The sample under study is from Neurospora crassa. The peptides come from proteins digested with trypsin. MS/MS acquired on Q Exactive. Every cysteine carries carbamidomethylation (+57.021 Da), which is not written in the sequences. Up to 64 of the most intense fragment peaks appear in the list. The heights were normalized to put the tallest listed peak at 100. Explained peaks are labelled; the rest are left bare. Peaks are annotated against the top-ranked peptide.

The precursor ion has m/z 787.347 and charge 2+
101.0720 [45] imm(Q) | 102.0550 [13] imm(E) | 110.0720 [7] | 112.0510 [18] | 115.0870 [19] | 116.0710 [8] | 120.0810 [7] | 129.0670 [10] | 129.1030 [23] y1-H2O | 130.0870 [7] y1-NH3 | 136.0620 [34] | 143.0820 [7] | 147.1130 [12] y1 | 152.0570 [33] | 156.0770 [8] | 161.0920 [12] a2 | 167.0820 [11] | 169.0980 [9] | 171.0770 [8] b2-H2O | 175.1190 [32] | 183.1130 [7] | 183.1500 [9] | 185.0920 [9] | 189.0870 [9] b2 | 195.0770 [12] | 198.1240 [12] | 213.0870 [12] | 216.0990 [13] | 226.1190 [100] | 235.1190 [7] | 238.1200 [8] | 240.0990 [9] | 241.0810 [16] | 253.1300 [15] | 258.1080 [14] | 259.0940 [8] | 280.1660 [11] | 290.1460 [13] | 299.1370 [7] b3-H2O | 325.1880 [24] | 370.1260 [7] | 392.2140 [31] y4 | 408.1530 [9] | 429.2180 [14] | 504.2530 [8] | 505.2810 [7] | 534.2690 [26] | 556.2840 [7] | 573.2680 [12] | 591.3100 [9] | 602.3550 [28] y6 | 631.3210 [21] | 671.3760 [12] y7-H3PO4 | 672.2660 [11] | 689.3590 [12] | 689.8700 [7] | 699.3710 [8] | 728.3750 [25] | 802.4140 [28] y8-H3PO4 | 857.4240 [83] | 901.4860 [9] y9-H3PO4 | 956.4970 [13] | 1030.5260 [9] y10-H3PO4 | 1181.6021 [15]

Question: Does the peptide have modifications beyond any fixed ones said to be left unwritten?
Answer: Yes, the peptide bears phosphorylation on S8.

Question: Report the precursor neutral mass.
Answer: Result 1572.679 Da; calc: (m/z − 1.00728) × 2.

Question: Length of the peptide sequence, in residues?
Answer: Residue count: 14.

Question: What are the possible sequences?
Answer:
1. TSQEEVMS(ph)PIGSTK, probability 99%